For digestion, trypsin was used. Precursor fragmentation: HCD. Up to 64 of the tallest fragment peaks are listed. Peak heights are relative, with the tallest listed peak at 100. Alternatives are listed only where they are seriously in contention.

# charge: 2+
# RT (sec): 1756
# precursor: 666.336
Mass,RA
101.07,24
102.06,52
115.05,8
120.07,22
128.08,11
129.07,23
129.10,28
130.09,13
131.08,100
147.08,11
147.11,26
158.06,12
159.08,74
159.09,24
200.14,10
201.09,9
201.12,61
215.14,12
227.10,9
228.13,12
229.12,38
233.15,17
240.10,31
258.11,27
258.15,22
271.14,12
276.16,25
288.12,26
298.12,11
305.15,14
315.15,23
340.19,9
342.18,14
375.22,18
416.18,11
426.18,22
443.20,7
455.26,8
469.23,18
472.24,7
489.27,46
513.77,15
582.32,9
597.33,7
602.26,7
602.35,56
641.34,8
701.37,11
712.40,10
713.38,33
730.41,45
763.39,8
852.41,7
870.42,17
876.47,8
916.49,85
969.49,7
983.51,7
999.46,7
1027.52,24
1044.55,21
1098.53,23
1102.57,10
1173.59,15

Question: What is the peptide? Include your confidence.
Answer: SAEQWQLNVEK
ID confidence: confident

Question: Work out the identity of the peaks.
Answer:
ion	m/z
imm. Q	101.07
imm. E	102.06
y1-H2O	129.10
y1-NH3	130.09
a2	131.08
y1	147.11
b2	159.08
imm. W	159.09
int(LN-CO)	200.14
int(AE)	201.09
int(VE-CO)	201.12
int(LN)	228.13
int(VE)	229.12
int(EQ-H2O)	240.10
int(EQ)	258.11
y2-H2O	258.15
y2	276.16
b3	288.12
int(QW)	315.15
y3	375.22
b4	416.18
int(QWQ)	443.20
int(QLNV)	455.26
y4-NH3	472.24
y4	489.27
y8-H2O^2	513.77
b5	602.26
y5	602.35
y6-H2O	712.40
y6-NH3	713.38
y6	730.41
y7	916.49
y8-NH3	1027.52
y8	1044.55
y9	1173.59

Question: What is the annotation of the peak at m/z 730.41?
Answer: The peak at m/z 730.41 is assigned to y6, which represents the last 6 residues (QLNVEK), charge 1+.

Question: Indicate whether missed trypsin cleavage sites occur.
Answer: It has none.